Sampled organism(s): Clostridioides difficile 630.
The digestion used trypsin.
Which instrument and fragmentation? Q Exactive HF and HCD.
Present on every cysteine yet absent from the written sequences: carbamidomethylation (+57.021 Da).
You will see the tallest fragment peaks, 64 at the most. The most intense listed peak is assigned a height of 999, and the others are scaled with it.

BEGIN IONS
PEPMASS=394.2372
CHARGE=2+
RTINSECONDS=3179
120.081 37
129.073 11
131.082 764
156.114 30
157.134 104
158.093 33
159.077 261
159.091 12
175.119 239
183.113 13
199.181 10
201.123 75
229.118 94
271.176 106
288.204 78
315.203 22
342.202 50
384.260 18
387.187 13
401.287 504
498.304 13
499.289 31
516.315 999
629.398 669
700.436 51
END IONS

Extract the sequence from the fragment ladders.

The neutral mass is 786.460 Da for the 2+ precursor at m/z 394.2372.

y series from the C-terminal end, starting value H2O + H+ (19.018):
y1 175.119: +156.101 = R
y2 288.204: +113.085 = L/I
y3 401.287: +113.083 = L/I
y4 516.315: +115.028 = D
y5 629.398: +113.083 = L/I
y6 700.436: +71.038 = A
How far from the last y ion to MH+? 87.03 = S

With a proton (1.007) as the starting point, the b ladder from the N-terminus reads:
b2 159.077: +158.070 = tentatively A + S, or G + T, order unknown
b4 387.187: +228.110 = tentatively D + L/I, or E + V, or M + P, order unknown
Delta mass, final b ion to full peptide (MH+ minus water): 382.27 = residues left unassigned

SAIDILR is the matched peptide, and its calculated mass is 786.460 Da. These steps cannot tell L from I.

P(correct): 99%
Annotation: 516.315 = y_4, 131.082 = a_2, 629.398 = y_5, 401.287 = y_3, 159.077 = b_2, 175.119 = y_1, 271.176 = y_2-NH3, 229.118 = internal ID, 288.204 = y_2, 201.123 = internal ID-CO, 700.436 = y_6, 342.202 = internal IDI, 158.093 = y_1-NH3, 499.289 = y_4-NH3, 315.203 = y_5^2+, 384.260 = y_3-NH3, 387.187 = b_4, 498.304 = y_4-H2O